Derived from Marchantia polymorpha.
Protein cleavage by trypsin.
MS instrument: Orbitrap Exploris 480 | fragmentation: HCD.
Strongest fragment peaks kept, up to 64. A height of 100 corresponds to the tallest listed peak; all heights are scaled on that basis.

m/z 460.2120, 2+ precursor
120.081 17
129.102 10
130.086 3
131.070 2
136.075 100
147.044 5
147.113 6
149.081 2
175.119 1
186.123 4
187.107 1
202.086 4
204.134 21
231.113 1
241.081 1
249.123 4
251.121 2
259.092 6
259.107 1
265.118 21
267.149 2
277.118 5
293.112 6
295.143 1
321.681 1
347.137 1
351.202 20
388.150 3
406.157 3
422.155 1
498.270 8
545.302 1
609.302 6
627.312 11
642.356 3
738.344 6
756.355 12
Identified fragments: 120.081 -> immonium F, 129.102 -> y1-H2O, 130.086 -> y1-NH3, 136.075 -> immonium Y, 147.113 -> y1, 186.123 -> y2-H2O, 187.107 -> y2-NH3, 204.134 -> y2, 241.081 -> int EE-H2O, 249.123 -> int EF-CO, 259.092 -> int EE, 259.107 -> int EF-H2O, 265.118 -> a2, 267.149 -> int FF-CO, 277.118 -> int EF, 293.112 -> b2, 295.143 -> int FF, 351.202 -> y3, 388.150 -> int EEF-H2O, 406.157 -> int EEF, 422.155 -> b3, 498.270 -> y4, 609.302 -> y5-H2O, 627.312 -> y5, 738.344 -> y6-H2O, 756.355 -> y6
Interpretation: YEEFFGK
Certainty: 99%
Other contenders: none found
Modified residues: none
Chemical formula: C45H58N8O13
Error: -3.1 ppm
Matched intensity: 92%
Bond coverage: 6 of 6
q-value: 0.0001
Source protein: U3 small nucleolar ribonucleoprotein protein MPP10 (MARPO_0077s0037, A0A2R6WLH2)
Taxon: Marchantia polymorpha
Measured neutral mass: 918.409 Da